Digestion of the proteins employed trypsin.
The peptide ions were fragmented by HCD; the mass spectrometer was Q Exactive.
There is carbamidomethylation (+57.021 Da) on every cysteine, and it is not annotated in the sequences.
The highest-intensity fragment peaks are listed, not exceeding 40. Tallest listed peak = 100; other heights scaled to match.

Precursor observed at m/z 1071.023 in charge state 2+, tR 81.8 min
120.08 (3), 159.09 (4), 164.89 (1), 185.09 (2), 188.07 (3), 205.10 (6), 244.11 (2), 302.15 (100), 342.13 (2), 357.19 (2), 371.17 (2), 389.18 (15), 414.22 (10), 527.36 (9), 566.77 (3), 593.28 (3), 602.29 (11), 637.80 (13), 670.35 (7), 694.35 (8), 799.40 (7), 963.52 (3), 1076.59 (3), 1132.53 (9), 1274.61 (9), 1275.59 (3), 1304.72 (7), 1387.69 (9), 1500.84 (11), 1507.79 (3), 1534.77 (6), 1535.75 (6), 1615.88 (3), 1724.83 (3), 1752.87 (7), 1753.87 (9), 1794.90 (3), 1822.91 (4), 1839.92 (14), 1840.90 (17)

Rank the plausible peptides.
RVTTPDEFADAALFFASPW, very strong

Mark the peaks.
y2 302.15, y3 389.18, b17 1839.92, b12++ 637.80, b11++ 602.29, b16 M+1 1753.87, b10 1132.53, b13 1387.69, b12 1274.61, b13++ 694.35, b16 1752.87, b6 670.35, b7 799.40, y1 205.10, b14 1534.77, imm W 159.09, imm F 120.08, b10++ 566.77, b11-H2O++ 593.28, internal-PDE 342.13, internal-SP 185.09, y3-H2O 371.17

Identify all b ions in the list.
b6, b7, b10, b11, b12, b13, b14, b16 and b17.

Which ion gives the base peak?
That peak, m/z 302.15, is y2: the last 2 residues (PW), charge 1+.

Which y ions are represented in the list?
y1, y2 and y3.